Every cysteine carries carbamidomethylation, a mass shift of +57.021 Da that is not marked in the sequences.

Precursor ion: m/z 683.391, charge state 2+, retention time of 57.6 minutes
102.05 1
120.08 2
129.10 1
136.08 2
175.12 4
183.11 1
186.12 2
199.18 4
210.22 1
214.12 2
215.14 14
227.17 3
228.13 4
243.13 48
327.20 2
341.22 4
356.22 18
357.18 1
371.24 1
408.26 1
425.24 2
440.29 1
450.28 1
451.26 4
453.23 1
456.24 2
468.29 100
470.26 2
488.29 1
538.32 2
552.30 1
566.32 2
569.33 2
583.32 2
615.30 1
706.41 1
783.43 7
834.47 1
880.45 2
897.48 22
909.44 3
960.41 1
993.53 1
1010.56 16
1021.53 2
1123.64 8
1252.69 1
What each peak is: y(1) (175.12), y(3) (371.24), y(4) (468.29), y(5) (583.32), y(7) (783.43), y(8) (897.48), y(9) (1010.56), y(10) (1123.64), y(11) (1252.69), b(2) (243.13), b(3) (356.22), y(4)-H2O (450.28), y(4)-NH3 (451.26), y(8)-NH3 (880.45), y(9)-NH3 (993.53), b(5)-NH3 (566.32), a(2) (215.14), int. NV-CO (186.12), int. IL-CO (199.18), int. NV (214.12), int. IL (227.17), int. LN (228.13), int. LNV (327.20), int. ILN (341.22), int. ILNV (440.29), int. EILN (470.26), imm. E (102.05)
Sequence: IEILNVTDPPVR (99%)
PTMs: none | Formula: C61H104N16O19 | Calculated monoisotopic mass: 1364.7664 Da | Share of listed intensity explained: 90% | Backbone bonds with an ion: 9 of 11 | Protein: Electron transfer flavoprotein subunit beta (LOC116292106, A0A6P8HRF6) | Measured neutral mass: 1364.767 Da

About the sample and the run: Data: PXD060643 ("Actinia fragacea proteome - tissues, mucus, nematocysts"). organism=Actinia fragacea. The sample: material: nematocysts; extract: SDT buffer protein extract, trypsin digest. Digestion of the proteins employed trypsin. MS/MS acquired on Q Exactive HF.